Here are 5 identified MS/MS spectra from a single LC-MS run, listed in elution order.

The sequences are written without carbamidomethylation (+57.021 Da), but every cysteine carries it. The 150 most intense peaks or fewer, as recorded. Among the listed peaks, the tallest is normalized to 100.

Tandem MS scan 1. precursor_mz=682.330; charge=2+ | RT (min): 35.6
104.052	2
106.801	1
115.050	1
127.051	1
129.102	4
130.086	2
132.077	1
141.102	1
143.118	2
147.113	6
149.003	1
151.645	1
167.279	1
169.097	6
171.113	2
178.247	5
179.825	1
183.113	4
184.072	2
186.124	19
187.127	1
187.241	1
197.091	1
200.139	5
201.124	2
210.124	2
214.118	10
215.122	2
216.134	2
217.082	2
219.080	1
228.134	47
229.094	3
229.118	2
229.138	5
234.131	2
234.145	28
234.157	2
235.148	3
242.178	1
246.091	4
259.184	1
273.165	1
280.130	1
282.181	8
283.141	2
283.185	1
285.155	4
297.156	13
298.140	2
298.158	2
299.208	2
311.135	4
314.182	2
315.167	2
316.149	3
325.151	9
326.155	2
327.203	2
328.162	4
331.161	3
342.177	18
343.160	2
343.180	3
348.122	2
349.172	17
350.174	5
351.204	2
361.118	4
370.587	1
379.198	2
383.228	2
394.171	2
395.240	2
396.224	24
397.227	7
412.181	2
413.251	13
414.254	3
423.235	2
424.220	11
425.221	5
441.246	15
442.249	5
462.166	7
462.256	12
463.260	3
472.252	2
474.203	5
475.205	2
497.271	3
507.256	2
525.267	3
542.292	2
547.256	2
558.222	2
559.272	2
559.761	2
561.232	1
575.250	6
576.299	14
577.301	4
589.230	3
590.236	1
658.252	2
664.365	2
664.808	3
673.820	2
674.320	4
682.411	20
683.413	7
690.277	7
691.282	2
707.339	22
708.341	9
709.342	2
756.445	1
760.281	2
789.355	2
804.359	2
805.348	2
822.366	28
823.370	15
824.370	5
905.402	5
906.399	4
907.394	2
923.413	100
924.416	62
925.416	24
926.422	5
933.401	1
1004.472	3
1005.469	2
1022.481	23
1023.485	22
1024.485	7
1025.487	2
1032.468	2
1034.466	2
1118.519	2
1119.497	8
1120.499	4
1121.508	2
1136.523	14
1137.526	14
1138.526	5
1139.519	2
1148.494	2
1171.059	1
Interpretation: GGLNVTDMNLDSK
Reliability: 0.99
Fragment assignments:
- 923.413: y_8
- 924.416: y_8 13C
- 228.134: b_3
- 822.366: y_7
- 234.145: y_2
- 925.416: y_8 13C2
- 1022.481: y_9
- 1023.485: y_9 13C
- 707.339: y_6
- 186.124: internal NV-CO
- 342.177: b_4
- 349.172: y_3
- 441.246: b_5
- 823.370: y_7 13C
- 1136.523: y_10
- 576.299: y_5
- 1137.526: y_10 13C
- 297.156: internal NVT-H2O
- 413.251: a_5
- 462.256: y_4
- 424.220: b_5-NH3
- 214.118: internal NV
- 708.341: y_6 13C
- 325.151: b_4-NH3
- 1119.497: y_10-NH3
- 1024.485: y_9 13C2
- 462.166: internal TDMN
- 147.113: y_1
- 442.249: b_5 13C
- 1138.526: y_10 13C2
- 200.139: a_3
- 905.402: y_8-H2O
- 350.174: y_3 13C
- 824.370: y_7 13C2
- 474.203: internal DMNL
- 926.422: y_8 13C3
- 229.138: b_3 13C
- 425.221: b_5-NH3 13C
- 361.118: internal DMN
- 577.301: y_5 13C
- 906.399: y_8-H2O 13C
- 246.091: internal MN
- 183.113: internal VT-H2O
- 285.155: internal GLN
- 129.102: y_1-H2O
- 1120.499: y_10-NH3 13C
- 343.180: b_4 13C
- 331.161: y_3-H2O
- 525.267: b_6-NH3
- 235.148: y_2 13C
- 1004.472: y_9-H2O
- 463.260: y_4 13C
- 414.254: a_5 13C
- 316.149: internal VTD
- 1005.469: y_9-H2O 13C
- 709.342: y_6 13C2
- 907.394: y_8-H2O 13C2
- 423.235: b_5-H2O
- 559.272: y_5-NH3
- 210.124: b_3-H2O
- 143.118: internal GL-CO
- 1025.487: y_9 13C3
- 542.292: b_6
- 343.160: internal NLD
- 559.761: y_10-H2O 2+
- 104.052: imm. M
- 475.205: internal DMNL 13C
- 171.113: internal GL
- 130.086: y_1-NH3
- 298.140: internal VTD-H2O
- 348.122: internal TDM
- 216.134: y_2-H2O
- 314.182: a_4
- 298.158: internal NVT-H2O 13C
- 673.820: precursor-NH3 2+
- 229.118: internal LD
- 1121.508: y_10-NH3 13C2
- 315.167: internal NVT
- 327.203: internal LNV
- 1118.519: y_10-H2O
- 804.359: y_7-H2O
- 217.082: internal TD
- 326.155: b_4-NH3 13C
- 215.122: internal NV 13C
- 201.124: internal VT
- 115.050: b_2
- 187.127: internal NV-CO 13C

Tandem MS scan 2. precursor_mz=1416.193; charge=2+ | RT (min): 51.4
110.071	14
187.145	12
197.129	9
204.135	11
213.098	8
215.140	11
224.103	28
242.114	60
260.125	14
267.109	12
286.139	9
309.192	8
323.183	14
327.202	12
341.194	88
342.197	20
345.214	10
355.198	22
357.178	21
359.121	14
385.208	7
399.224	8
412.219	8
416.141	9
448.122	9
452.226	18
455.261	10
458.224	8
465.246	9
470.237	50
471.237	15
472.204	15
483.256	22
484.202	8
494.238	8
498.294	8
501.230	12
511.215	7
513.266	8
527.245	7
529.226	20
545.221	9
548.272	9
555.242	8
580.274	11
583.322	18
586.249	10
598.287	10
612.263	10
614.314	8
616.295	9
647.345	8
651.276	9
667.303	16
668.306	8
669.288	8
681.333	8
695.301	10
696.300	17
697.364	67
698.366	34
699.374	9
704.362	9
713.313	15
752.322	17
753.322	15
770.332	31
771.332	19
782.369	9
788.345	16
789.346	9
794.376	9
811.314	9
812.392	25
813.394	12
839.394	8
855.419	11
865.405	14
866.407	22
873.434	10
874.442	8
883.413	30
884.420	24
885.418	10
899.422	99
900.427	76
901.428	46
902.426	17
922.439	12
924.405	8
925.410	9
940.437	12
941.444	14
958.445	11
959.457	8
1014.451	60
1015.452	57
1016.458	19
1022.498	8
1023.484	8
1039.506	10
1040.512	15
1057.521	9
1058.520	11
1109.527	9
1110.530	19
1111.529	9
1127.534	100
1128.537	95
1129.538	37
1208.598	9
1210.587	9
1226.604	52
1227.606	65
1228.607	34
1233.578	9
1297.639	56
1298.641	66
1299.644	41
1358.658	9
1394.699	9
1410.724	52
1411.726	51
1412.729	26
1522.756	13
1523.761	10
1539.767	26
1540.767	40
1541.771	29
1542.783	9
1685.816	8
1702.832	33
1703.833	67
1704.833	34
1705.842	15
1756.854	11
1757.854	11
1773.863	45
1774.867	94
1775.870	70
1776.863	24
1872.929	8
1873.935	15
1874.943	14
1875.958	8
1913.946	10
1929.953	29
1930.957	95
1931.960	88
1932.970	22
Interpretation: GTTLGADDGIGVAYELAVLDSDDIEHGK
Reliability: 0.90
Fragment assignments:
- 1930.957: y_18
- 1774.867: y_16
- 341.194: y_3
- 1931.960: y_18 13C
- 1775.870: y_16 13C
- 1703.833: b_18
- 1298.641: y_12
- 1227.606: y_11
- 242.114: b_3-H2O
- 470.237: y_4
- 1299.644: y_12 13C
- 1540.767: y_14
- 1228.607: y_11 13C
- 1704.833: b_18 13C
- 770.332: b_9-H2O
- 883.413: b_10-H2O
- 1541.771: y_14 13C
- 884.420: b_10-H2O 13C
- 1776.863: y_16 13C2
- 1932.970: y_18 13C2
- 483.256: b_6-H2O
- 355.198: b_4-H2O
- 357.178: internal LGAD
- 342.197: y_3 13C
- 771.332: b_9-H2O 13C
- 1110.530: b_13-H2O
- 583.322: y_5
- 452.226: y_4-H2O
- 788.345: b_9
- 713.313: b_8-H2O
- 471.237: y_4 13C
- 1705.842: b_18 13C2
- 1873.935: y_17
- 941.444: b_11-H2O 13C
- 323.183: y_3-H2O
- 359.121: internal GADD
- 110.071: imm. H
- 1874.943: y_17 13C
- 260.125: b_3
- 1522.756: y_14-H2O
- 940.437: b_11-H2O
- 327.202: internal GIGV
- 267.109: internal EH
- 187.145: internal TL-CO
- 1757.854: y_16-H2O 13C
- 1058.520: b_12 13C
- 958.445: b_11
- 215.140: internal TL
- 204.135: y_2
- 1756.854: y_16-H2O
- 598.287: b_7-H2O
- 1039.506: b_12-H2O
- 1523.761: y_14-H2O 13C
- 1913.946: b_20-H2O
- 885.418: b_10-H2O 13C2
- 286.139: internal DGI
- 789.346: b_9 13C
- 197.129: internal TL-H2O
- 1394.699: y_13-NH3
- 1111.529: b_13-H2O 13C
- 616.295: b_7
- 1542.783: y_14 13C2
- 1057.521: b_12
- 1210.587: y_11-NH3
- 1685.816: b_18-H2O
- 959.457: b_11 13C
- 399.224: internal AVLD
- 1875.958: y_17 13C2
- 412.219: b_5-H2O
- 681.333: y_6-NH3

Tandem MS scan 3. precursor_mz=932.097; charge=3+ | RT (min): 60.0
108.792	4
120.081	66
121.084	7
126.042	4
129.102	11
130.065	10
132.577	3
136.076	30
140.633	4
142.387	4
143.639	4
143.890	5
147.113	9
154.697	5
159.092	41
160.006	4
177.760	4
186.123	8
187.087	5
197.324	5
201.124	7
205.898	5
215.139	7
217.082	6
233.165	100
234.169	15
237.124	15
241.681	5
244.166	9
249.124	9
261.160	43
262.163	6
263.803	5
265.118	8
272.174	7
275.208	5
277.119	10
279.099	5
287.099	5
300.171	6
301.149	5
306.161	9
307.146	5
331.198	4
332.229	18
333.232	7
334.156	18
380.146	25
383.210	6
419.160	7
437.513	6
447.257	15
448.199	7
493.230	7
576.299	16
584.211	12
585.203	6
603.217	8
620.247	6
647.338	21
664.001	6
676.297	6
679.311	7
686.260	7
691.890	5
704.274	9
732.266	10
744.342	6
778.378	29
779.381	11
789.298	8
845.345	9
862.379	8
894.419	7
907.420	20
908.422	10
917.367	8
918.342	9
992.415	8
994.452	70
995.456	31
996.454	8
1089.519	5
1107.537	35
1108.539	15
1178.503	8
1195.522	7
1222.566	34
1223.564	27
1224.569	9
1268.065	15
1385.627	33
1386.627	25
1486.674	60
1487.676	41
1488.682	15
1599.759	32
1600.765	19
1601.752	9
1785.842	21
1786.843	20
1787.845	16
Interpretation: LFEGDNWFWLTYDISEMAEDGKK
Reliability: 0.99
Fragment assignments:
- 233.165: a_2
- 994.452: y_9
- 120.081: imm. F
- 1486.674: y_13
- 261.160: b_2
- 1487.676: y_13 13C
- 159.092: imm. W
- 1107.537: y_10
- 1222.566: y_11
- 1385.627: y_12
- 1599.759: y_14
- 995.456: y_9 13C
- 136.076: imm. Y
- 778.378: y_7
- 1223.564: y_11 13C
- 380.146: internal TYD
- 1386.627: y_12 13C
- 1785.842: y_15
- 647.338: y_6
- 1786.843: y_15 13C
- 907.420: y_8
- 1600.765: y_14 13C
- 332.229: y_3
- 334.156: internal WF
- 1787.845: y_15 13C2
- 576.299: y_5
- 447.257: y_4
- 1488.682: y_13 13C2
- 237.124: internal TY-CO
- 1108.539: y_10 13C
- 234.169: a_2 13C
- 129.102: y_1-H2O
- 779.381: y_7 13C
- 277.119: internal FE
- 908.422: y_8 13C
- 249.124: internal FE-CO
- 1224.569: y_11 13C2
- 147.113: y_1
- 845.345: b_7-NH3
- 306.161: internal WF-CO
- 862.379: b_7
- 996.454: y_9 13C2
- 186.123: internal GK
- 992.415: b_8-NH3
- 265.118: internal TY
- 1178.503: b_9-NH3
- 121.084: imm. F 13C
- 493.230: internal LTYD
- 1195.522: b_9
- 272.174: internal WL-CO
- 333.232: y_3 13C
- 201.124: internal IS
- 419.160: internal SEMA
- 215.139: internal LT
- 448.199: internal NWF
- 676.297: b_6
- 262.163: b_2 13C
- 300.171: internal WL
- 217.082: internal SE
- 1089.519: y_10-H2O
- 275.208: y_2
- 301.149: internal DGK
- 287.099: internal GDN
- 279.099: internal YD

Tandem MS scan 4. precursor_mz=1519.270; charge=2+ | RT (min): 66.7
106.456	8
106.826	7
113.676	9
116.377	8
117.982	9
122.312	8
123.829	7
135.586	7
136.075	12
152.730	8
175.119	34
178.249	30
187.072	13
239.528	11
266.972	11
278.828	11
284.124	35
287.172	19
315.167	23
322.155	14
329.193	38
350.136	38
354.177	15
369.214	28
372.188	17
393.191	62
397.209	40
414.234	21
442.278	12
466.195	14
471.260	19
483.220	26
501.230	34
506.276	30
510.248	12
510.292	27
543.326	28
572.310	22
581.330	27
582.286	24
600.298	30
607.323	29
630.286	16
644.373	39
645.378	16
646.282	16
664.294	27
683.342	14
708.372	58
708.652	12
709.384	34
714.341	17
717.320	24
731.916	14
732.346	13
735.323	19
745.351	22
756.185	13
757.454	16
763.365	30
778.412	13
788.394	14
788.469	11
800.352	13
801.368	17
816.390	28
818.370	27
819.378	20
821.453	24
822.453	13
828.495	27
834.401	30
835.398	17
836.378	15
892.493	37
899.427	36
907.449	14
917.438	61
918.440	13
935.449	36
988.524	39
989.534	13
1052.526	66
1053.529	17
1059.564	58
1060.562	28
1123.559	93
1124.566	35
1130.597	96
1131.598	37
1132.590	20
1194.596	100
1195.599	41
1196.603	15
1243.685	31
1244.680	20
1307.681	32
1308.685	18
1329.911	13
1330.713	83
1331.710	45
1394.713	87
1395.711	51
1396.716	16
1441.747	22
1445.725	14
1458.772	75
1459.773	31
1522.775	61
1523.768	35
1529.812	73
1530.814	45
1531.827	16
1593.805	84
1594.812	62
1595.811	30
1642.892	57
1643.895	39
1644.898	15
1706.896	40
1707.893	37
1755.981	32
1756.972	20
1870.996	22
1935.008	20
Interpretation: VSGGLGEYATPADILAQSLAACALTTIAM(ox)R
Reliability: 0.99
Fragment assignments:
- 1194.596: y_11
- 1130.597: y_11-CH4SO
- 1123.559: y_10
- 1394.713: y_13
- 1593.805: y_15
- 1330.713: y_13-CH4SO
- 1458.772: y_14-CH4SO
- 1529.812: y_15-CH4SO
- 1052.526: y_9
- 393.191: y_3
- 1594.812: y_15 13C
- 1522.775: y_14
- 917.438: b_10-H2O
- 708.372: y_6
- 1059.564: y_10-CH4SO
- 1642.892: y_16-CH4SO
- 1395.711: y_13 13C
- 1331.710: y_13-CH4SO 13C
- 1530.814: y_15-CH4SO 13C
- 1195.599: y_11 13C
- 1706.896: y_16
- 397.209: internal PADI
- 644.373: y_6-CH4SO
- 988.524: y_9-CH4SO
- 1643.895: y_16-CH4SO 13C
- 350.136: internal GEY
- 329.193: y_3-CH4SO
- 892.493: y_8
- 1131.598: y_11-CH4SO 13C
- 1707.893: y_16 13C
- 935.449: b_10
- 1124.566: y_10 13C
- 284.124: internal PAD
- 1523.768: y_14 13C
- 175.119: y_1
- 1755.981: y_17-CH4SO
- 1307.681: y_12
- 1243.685: y_12-CH4SO
- 1459.773: y_14-CH4SO 13C
- 763.365: b_8
- 834.401: b_9
- 506.276: y_4
- 1595.811: y_15 13C2
- 600.298: b_7
- 607.323: y_5
- 543.326: y_5-CH4SO
- 1060.562: y_10-CH4SO 13C
- 816.390: b_9-H2O
- 581.330: internal PADILA
- 510.292: internal PADIL
- 828.495: y_8-CH4SO
- 821.453: y_7
- 582.286: b_7-H2O
- 315.167: internal SGGL
- 1870.996: y_18-CH4SO
- 745.351: b_8-H2O
- 414.234: b_5
- 1935.008: y_18
- 1756.972: y_17-CH4SO 13C
- 1244.680: y_12-CH4SO 13C
- 471.260: b_6
- 1308.685: y_12 13C
- 1053.529: y_9 13C
- 835.398: b_9 13C
- 1396.716: y_13 13C2
- 1531.827: y_15-CH4SO 13C2
- 757.454: y_7-CH4SO
- 645.378: y_6-CH4SO 13C
- 1644.898: y_16-CH4SO 13C2
- 1196.603: y_11 13C2
- 322.155: y_2
- 907.449: a_10
- 187.072: internal GE
- 918.440: b_10-H2O 13C
- 989.534: y_9-CH4SO 13C
- 822.453: y_7 13C
- 442.278: y_4-CH4SO
- 136.075: imm. Y

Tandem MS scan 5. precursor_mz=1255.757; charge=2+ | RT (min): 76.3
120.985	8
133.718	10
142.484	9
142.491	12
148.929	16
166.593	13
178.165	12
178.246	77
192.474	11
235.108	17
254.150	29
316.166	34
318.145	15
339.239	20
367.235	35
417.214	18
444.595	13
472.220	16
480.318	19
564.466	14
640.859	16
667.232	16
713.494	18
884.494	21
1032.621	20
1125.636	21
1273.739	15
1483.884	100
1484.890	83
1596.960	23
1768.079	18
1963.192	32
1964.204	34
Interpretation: FSVLTPVGLLPIAVAGFDILQLVK
Reliability: 0.90
Fragment assignments:
- 1483.884: y_14
- 1484.890: y_14 13C
- 367.235: internal PVGL
- 316.166: b_3-H2O
- 1964.204: y_19 13C
- 1963.192: y_19
- 254.150: internal PVG
- 1596.960: y_15
- 1032.621: y_9
- 480.318: internal PVGLL
- 713.494: y_6
- 235.108: b_2
- 1273.739: y_12

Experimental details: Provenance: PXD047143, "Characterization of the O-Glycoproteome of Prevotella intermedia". Source organism: Prevotella intermedia ATCC 25611 = DSM 20706. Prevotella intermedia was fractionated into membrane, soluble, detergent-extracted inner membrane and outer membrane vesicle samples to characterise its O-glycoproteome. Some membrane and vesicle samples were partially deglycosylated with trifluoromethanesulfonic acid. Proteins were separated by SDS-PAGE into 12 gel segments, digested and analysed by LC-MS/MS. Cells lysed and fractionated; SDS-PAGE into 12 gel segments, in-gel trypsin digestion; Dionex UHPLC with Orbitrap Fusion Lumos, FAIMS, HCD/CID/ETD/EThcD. Recorded for this sample: strain: ATCC 25611. Cleaved with trypsin. MS instrument: Orbitrap Fusion Lumos.